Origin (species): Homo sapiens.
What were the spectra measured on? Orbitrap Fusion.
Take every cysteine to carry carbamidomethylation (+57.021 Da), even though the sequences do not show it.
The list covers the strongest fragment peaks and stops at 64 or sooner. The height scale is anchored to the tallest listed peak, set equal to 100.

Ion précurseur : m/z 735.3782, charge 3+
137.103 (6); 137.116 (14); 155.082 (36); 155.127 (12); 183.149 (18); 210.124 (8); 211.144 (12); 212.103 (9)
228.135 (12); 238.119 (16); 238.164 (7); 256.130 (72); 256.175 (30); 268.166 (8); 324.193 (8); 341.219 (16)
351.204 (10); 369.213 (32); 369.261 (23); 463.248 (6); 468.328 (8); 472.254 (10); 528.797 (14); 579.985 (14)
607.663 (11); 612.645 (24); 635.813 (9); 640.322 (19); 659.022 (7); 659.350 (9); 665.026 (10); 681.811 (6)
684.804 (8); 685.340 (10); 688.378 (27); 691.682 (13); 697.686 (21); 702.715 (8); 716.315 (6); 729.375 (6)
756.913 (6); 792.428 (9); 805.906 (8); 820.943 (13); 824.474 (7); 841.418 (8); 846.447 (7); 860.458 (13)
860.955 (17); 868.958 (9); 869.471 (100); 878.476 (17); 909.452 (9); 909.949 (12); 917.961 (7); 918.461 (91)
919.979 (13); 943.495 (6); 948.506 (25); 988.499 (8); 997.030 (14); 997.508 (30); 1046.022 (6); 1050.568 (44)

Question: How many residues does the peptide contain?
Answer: 21 residues in total.

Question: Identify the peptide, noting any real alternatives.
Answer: IPGTPGAGGR(+10)LS(ph)PENNQVLTK(+8) (99%)

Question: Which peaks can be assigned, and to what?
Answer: 137.116 is y_1-H2O | 155.082 is internal PG | 155.127 is y_1 | 183.149 is a_2 | 211.144 is b_2 | 228.135 is internal QV | 238.119 is internal PGT-H2O | 238.164 is y_2-H2O | 256.130 is internal PGT | 256.175 is y_2 | 268.166 is b_3 | 341.219 is a_4 | 351.204 is b_4-H2O | 369.213 is b_4 | 369.261 is y_3 | 468.328 is y_4 | 528.797 is b_12-H3PO4 2+ | 697.686 is y_20 3+ | 702.715 is p-H3PO4 3+ | 729.375 is p-H2O 3+ | 756.913 is y_14-H3PO4 2+ | 792.428 is y_15-H3PO4 2+ | 805.906 is y_14 2+ | 820.943 is y_16-H3PO4 2+ | 824.474 is y_7 | 841.418 is y_15 2+ | 948.506 is y_19-H3PO4 2+ | 988.499 is y_19-H2O 2+ | 997.030 is y_20-H3PO4 2+ | 997.508 is y_19 2+ | 1046.022 is y_20 2+ | 1050.568 is y_9